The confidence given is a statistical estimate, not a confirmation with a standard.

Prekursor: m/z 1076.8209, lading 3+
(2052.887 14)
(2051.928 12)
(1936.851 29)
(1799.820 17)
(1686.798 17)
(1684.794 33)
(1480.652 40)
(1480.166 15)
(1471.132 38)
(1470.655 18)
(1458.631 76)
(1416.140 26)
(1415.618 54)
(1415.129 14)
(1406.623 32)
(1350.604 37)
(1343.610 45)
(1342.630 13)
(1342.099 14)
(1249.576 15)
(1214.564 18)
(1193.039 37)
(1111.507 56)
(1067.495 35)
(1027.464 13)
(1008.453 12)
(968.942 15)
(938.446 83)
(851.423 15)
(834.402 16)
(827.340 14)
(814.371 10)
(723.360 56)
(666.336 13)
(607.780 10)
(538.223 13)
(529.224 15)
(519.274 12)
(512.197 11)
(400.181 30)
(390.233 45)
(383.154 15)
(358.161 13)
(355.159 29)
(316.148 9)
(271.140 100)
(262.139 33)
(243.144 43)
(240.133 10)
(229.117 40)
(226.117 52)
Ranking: {"GNVEESDLYGIDHDLIDEFESQGFEKDK": "near certain"}
Modifications: none | Molecular formula: C140H206N34O54 | Precursor mass error: -0.3 ppm | Matched intensity: 78% | Cleavages seen: 21 of 27 | Source protein: Ubiquitin-conjugating enzyme E2 1 (UBC1, P21734) | Location: 158-185 | Taxon: Saccharomyces cerevisiae | Precursor neutral mass: 3227.441 Da
Peaks accounted for: b3 271.140, y8 938.446, y12 1458.631, y19(2+) 1111.507, y6 723.360, y3 390.233, y11 1343.610, a3 243.144, internal VE 229.117, y25-NH3(2+) 1471.132, y20(2+) 1193.039, y23(2+) 1350.604, y9 1067.495, y14 1684.794, y2 262.139, y24-NH3(2+) 1406.623, b4 400.181, y16 1936.851, y25-H2O(2+) 1470.655, y10 1214.564, y15 1799.820, y7-NH3 834.402, b4-NH3 383.154, y7 851.423, y16(2+) 968.942, y21(2+) 1249.576, b5 529.224, b8-NH3 827.340, y23-NH3(2+) 1342.099, y24(2+) 1415.129, internal VEE 358.161, y5 666.336, y4 519.274, y17 2051.928, b5-NH3 512.197, y10(2+) 607.780, internal SDL 316.148

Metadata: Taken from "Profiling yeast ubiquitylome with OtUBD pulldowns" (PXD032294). The sample material stems from Saccharomyces cerevisiae. Recorded for this sample: material: whole cell lysate, affinity pulldown eluate; medium: YPD; time: mid-exponential phase. Digestion of the proteins employed trypsin. Acquisition was done on Q Exactive.